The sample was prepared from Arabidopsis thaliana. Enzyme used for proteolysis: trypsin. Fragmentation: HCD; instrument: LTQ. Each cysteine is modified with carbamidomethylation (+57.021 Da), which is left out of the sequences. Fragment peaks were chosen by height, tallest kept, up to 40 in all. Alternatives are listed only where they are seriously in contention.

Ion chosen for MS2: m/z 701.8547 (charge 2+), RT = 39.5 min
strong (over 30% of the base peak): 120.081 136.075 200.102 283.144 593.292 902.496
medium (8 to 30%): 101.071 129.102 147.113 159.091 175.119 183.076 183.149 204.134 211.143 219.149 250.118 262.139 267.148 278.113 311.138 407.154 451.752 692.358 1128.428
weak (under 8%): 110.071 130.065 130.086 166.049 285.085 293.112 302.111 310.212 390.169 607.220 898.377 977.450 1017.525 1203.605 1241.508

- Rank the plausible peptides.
  - AQWDPIVPYEGK 99%

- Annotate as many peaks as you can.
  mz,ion
101.071,Q immonium
129.102,y1-H2O+
130.086,y1-NH3+
136.075,Y immonium
147.113,y1+
159.091,W immonium
183.076,b2-NH3+
183.149,internal PI-CO
200.102,b2+
204.134,y2+
211.143,internal PI
293.112,internal YE
302.111,internal WD
310.212,internal PIV
451.752,y8++
593.292,y5+
692.358,y6+
902.496,y8+
1017.525,y9+
1203.605,y10+

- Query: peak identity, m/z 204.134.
  m/z 204.134 is identified as y2+, representing the last 2 residues (GK), charge 1+.

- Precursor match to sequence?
  Computed m/z 701.8537, giving +1.4 ppm error.

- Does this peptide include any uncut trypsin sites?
  Missed sites: 0.